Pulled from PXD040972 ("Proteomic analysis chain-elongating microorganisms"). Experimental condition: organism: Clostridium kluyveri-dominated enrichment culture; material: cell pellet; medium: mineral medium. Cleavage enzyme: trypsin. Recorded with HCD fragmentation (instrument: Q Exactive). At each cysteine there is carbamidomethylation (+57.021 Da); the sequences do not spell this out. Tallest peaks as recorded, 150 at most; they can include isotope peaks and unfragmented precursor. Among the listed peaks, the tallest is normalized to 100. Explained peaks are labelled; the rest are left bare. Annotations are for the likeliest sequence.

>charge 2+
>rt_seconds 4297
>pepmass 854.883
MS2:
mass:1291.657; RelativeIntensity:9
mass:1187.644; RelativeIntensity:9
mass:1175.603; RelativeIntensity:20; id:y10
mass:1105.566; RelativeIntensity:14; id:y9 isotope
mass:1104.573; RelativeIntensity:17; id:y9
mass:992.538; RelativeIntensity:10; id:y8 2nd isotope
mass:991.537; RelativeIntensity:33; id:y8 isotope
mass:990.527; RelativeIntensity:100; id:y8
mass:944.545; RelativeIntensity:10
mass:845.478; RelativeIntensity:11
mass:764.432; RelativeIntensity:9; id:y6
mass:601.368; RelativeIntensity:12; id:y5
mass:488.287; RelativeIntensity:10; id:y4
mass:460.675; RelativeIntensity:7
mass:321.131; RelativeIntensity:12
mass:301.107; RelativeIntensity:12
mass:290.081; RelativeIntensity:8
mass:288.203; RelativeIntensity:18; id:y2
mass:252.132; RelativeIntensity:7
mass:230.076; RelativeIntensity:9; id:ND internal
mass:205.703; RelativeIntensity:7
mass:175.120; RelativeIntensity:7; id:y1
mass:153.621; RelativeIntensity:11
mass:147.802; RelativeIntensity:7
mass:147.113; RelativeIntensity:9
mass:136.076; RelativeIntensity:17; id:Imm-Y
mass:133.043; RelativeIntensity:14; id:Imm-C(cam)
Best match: SGCNDANPEYIAELR
Posterior probability: 99%
Modifications: only the fixed ones
Elemental formula: C70H109N21O27S
Intensity explained: 71%
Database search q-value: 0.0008
Measured neutral mass: 1707.751 Da
Order taken from the database: S1-D5, P8-E9, A12-E13